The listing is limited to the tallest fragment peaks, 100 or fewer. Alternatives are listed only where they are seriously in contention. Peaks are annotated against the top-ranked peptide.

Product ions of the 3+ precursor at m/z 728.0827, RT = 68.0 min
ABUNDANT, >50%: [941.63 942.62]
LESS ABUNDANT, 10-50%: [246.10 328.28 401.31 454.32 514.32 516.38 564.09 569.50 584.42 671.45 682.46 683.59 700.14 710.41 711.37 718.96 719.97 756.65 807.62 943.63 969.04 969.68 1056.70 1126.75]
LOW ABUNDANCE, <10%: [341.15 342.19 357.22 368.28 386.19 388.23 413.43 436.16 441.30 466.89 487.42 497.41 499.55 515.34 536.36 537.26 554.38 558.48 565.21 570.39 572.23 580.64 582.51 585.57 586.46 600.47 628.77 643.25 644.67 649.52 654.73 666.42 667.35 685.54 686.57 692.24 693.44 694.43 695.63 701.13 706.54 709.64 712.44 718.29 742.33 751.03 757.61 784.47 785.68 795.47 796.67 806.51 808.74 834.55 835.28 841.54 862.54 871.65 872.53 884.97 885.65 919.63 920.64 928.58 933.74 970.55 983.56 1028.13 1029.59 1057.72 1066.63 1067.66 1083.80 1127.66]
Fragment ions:
y2 +AR 246.10
y5 +PPE 569.50
y6 +L 682.46
y7 +I 795.47
y9 +PH 1029.59
y10 +P 1126.75
y10²⁺ 564.09
y13²⁺ +GSK 700.14
y14²⁺ +I 756.65
y16²⁺ +GV 834.55
y18²⁺ +IT 941.63
b8 784.47
b9 +G 841.54
b10 +S 928.58
b11 +K 1056.70
b14²⁺ +PPH 694.43
b15²⁺ +I 751.03
b16²⁺ +L 807.62
b19²⁺ +PPE 969.04
y3-H2O 357.22
y4-H2O 454.32
b6-H2O 554.38
b7 or y12²⁺ 671.45
y5 iso1 570.39
b11 iso1 1057.72
y10 iso1 1127.66
Potential peptides:
1. KGDITGVIGSKPPHILPPEAR (99%)
Chemical formula: C98H164N28O28 | Calculated mass: 2181.2270 Da | Backbone bonds with an ion: 12 of 20 | Protein match: Endoglucanase (HNR31_000514, A0A7V9Z474) | Neutral mass: 2181.226 Da

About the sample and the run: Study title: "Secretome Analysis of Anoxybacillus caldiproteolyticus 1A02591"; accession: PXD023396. Sample: Thermaerobacillus caldiproteolyticus. Secreted proteases of a thermophilic deep-sea hydrothermal vent bacterium were surveyed to understand its role in organic nitrogen degradation. The strain was grown in casein medium and the culture supernatant proteome was analysed in a single run. Conditions of this sample: strain: 1A02591; material: culture supernatant (secretome); medium: casein medium (0.3% casein, 0.2% yeast extract, artificial seawater, pH 7.5); time: 12 h growth at 55°C; extract: TCA/acetone precipitated proteins, trypsin digest; genome: JAEILW000000000. Proteolysis: trypsin. Fragmentation by CID; spectra measured on LTQ Orbitrap Elite. Fragments were measured at unit resolution, so match them within 0.5 m/z.